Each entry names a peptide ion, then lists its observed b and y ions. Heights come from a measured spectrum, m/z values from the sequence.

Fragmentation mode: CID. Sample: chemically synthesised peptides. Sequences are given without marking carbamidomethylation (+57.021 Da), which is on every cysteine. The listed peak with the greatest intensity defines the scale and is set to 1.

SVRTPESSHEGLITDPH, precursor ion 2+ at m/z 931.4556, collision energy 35
```
'343.209','0.01' b3
'368.156','0.01' y3
'441.222','0.01' y8^2+
'444.257','0.01' b4
'469.204','0.02' y4
'491.241','0.01' b9^2+
'541.309','0.01' b5
'553.267','0.01' y10^2+
'555.762','0.01' b10^2+
'582.288','0.04' y5
'584.273','0.02' b11^2+
'596.783','0.01' y11^2+
'640.815','0.05' b12^2+
'661.305','0.01' y12^2+
'670.352','0.05' b6
'695.372','0.01' y6
'697.357','0.04' b13^2+
'709.831','0.01' y13^2+
'747.881','0.01' b14^2+
'752.394','0.05' y7
'757.384','0.01' b7
'805.394','0.37' b15^2+
'838.405','0.02' y15^2+
'844.416','0.03' b8
'853.921','0.11' b16^2+
'881.436','0.03' y8
'887.940','0.01' y16^2+
'981.475','0.05' b9
'1018.495','0.02' y9
'1105.527','0.01' y10
'1110.517','0.09' b10
'1167.539','0.02' b11
'1192.559','0.03' y11
'1280.623','0.08' b12
'1321.602','0.01' y12
'1393.707','0.10' b13
'1418.655','0.01' y13
'1494.755','0.03' b14
'1519.702','0.01' y14
'1609.782','1.00' b15
'1706.834','0.01' b16
```

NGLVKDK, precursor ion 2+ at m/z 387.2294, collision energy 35
```
'147.113','0.12' y1
'172.072','0.15' b2
'245.155','0.02' y4^2+
'262.140','0.14' y2
'285.156','0.72' b3
'301.697','0.07' y5^2+
'314.177','0.01' b6^2+
'330.208','0.33' y6^2+
'390.235','0.01' y3
'489.303','1.00' y4
'512.319','0.01' b5
'602.387','0.19' y5
'627.346','0.25' b6
'659.409','0.17' y6
```

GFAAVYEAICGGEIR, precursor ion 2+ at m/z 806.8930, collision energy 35
```
'276.134','0.06' b3
'288.203','0.19' y2
'347.171','0.11' b4
'417.246','0.18' y3
'438.224','0.01' y8^2+
'446.240','0.22' b5
'474.267','0.17' y4
'502.745','0.01' y9^2+
'531.289','0.79' y5
'584.277','0.01' y10^2+
'609.303','0.17' b6
'633.811','0.02' y11^2+
'669.330','0.03' y12^2+
'691.319','1.00' y6
'704.848','0.03' y13^2+
'738.346','0.23' b7
'778.382','0.02' y14^2+
'804.403','0.01' y7
'809.383','0.03' b8
'875.440','0.46' y8
'922.467','0.66' b9
'1004.483','0.42' y9
'1082.498','0.56' b10
'1139.519','0.17' b11
'1167.546','0.88' y10
'1196.541','0.20' b12
'1266.615','0.16' y11
'1325.583','0.23' b13
'1337.652','0.04' y12
'1408.689','0.01' y13
'1438.667','0.21' b14
```

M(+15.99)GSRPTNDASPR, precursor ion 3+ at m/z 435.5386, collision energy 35
```
'136.589','0.01' y2^2+
'175.119','0.23' y1
'180.106','0.02' y3^2+
'205.064','0.15' b2
'215.624','0.03' y4^2+
'224.602','0.03' b4^2+
'272.172','0.24' y2
'273.129','0.11' b5^2+
'273.138','0.11' y5^2+
'292.096','0.02' b3
'323.652','0.03' b6^2+
'330.159','0.09' y6^2+
'359.204','0.93' y3
'380.674','0.18' b7^2+
'380.683','0.18' y7^2+
'430.241','0.73' y4
'448.197','0.09' b4
'473.706','0.14' b9^2+
'507.260','0.31' y9^2+
'517.222','0.07' b10^2+
'545.250','0.43' b5
'545.268','0.43' y5
'550.776','0.49' y10^2+
'565.748','0.03' b11^2+
'579.286','1.00' y11^2+
'646.298','0.04' b6
'659.311','0.07' y6
'760.341','0.04' b7
'760.358','0.04' y7
'857.411','0.02' y8
'875.368','0.01' b8
```

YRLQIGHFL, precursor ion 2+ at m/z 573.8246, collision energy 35
```
'279.170','0.12' y2
'281.161','0.01' b4^2+
'320.172','0.03' b2
'366.214','0.01' b6^2+
'414.242','0.01' y7^2+
'416.229','0.04' y3
'433.256','0.01' b3
'434.743','0.77' b7^2+
'473.251','0.10' y4
'492.293','0.01' y8^2+
'508.277','1.00' b8^2+
'561.314','0.09' b4
'586.335','0.04' y5
'674.398','0.17' b5
'714.393','0.01' y6
'731.420','0.13' b6
'827.477','0.04' y7
'868.479','0.29' b7
'983.578','0.01' y8
'1015.547','0.01' b8
```